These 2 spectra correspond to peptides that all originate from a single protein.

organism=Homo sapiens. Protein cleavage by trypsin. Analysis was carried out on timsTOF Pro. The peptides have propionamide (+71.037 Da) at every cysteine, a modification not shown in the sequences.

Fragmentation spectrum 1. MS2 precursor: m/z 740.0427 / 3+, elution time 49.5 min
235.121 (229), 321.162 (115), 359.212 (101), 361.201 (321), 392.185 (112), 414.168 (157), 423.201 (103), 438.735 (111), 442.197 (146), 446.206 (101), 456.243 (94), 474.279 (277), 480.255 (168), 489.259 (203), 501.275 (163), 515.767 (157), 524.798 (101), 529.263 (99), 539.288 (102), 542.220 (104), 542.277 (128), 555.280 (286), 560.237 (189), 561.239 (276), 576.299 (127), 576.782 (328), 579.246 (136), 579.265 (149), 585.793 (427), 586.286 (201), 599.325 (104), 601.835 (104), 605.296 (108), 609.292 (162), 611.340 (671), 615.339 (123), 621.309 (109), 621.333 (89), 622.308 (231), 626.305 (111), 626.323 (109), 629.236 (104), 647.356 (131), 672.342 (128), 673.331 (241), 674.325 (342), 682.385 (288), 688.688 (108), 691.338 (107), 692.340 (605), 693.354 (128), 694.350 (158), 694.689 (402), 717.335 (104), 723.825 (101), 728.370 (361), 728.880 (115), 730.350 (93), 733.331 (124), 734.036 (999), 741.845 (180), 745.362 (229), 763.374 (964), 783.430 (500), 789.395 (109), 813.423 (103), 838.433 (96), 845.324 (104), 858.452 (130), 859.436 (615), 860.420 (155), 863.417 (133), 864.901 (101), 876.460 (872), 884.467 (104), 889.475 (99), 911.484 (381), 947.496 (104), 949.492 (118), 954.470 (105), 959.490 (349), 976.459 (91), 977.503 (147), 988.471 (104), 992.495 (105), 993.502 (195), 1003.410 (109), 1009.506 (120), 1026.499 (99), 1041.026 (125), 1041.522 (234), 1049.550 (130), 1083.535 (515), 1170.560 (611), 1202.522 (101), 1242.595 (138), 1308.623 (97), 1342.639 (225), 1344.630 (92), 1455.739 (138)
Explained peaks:
y2 +WR	361.201
y3 +I	474.279
y4 +H	611.340
y5 +A	682.385
y6 +T	783.430
y7 +Q	911.484
y7++	456.243
y8 +D	1026.499
y9 +G	1083.535
y9++	542.277
y10 +S	1170.560
y10++	585.793
y11++ +A	621.309
y12 +T	1342.639
y13 +L	1455.739
y13++	728.370
y16++ +QLA	884.467
y18++ +SE	992.495
y19++ +P	1041.026
y19+++	694.350
b2 +HP	235.121
b5 +SEQ	579.246
b6 +L	692.340
b7 +A	763.374
b8 +L	876.460
b8++	438.735
b9 +T	977.503
b9++	489.259
y10-H2O++	576.782
b5-H2O	561.239
b6-H2O	674.325
b7-H2O	745.362
b8-H2O	858.452
b8-NH3	859.436
b9-H2O	959.490
b9-H2O++	480.255
b10-H2O++	515.767
p-H2O+++	734.036
int. PSEQ	442.197
int. PSEQL	555.280
y19++ isotope	1041.522
Call: HPSEQLALTASGDQTAHIWR [almost certain]

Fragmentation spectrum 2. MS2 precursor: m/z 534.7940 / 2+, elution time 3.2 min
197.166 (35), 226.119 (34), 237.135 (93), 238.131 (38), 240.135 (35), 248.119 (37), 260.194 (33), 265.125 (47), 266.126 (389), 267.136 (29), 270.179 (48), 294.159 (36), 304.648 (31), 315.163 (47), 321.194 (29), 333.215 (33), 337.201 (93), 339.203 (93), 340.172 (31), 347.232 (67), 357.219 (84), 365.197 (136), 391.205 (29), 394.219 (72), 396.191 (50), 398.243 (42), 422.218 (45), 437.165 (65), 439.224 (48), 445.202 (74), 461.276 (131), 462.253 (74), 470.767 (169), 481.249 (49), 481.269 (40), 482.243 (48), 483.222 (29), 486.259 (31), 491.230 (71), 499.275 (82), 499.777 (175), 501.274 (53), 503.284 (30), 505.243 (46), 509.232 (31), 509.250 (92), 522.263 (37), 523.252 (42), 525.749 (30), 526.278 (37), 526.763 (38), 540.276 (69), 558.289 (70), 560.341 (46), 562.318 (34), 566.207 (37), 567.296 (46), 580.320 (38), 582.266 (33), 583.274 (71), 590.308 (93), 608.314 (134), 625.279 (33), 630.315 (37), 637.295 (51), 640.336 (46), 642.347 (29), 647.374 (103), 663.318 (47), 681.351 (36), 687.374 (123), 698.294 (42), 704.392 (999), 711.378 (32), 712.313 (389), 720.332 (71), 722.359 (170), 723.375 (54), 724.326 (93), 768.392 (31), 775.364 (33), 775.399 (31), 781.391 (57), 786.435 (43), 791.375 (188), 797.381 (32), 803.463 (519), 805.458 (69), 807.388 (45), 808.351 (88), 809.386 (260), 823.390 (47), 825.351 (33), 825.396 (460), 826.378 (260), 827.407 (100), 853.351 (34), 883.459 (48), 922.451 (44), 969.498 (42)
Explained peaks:
y2 +IK	260.194
y3 +S	347.232
y4 +N	461.276
y5 +V	560.341
y6 +S	647.374
y7 +G	704.392
y8 +V	803.463
y9++ +H	470.767
y10++ +G	499.275
b3 +AGH	266.126
b4 +V	365.197
b5 +G	422.218
b6 +S	509.250
b7 +V	608.314
b8 +N	722.359
b9 +S	809.386
y7-NH3	687.374
y8-NH3	786.435
y9-NH3++	462.253
b6-H2O	491.230
b7-H2O	590.308
b9-H2O	791.375
b9-H2O++	396.191
a3	238.131
a4	337.201
a5	394.219
a6	481.249
a7	580.320
p-NH3++	526.278
int. HV	237.135
int. GHV	294.159
Call: AGHVGSVNSIK [almost certain]

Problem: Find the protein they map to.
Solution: WD repeat-containing protein 37 (WDR37, Q9Y2I8).

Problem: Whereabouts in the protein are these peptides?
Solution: AGHVGSVNSIK (196-206), HPSEQLALTASGDQTAHIWR (208-227).

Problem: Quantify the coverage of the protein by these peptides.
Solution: 31 of 494 amino acid residues (6%).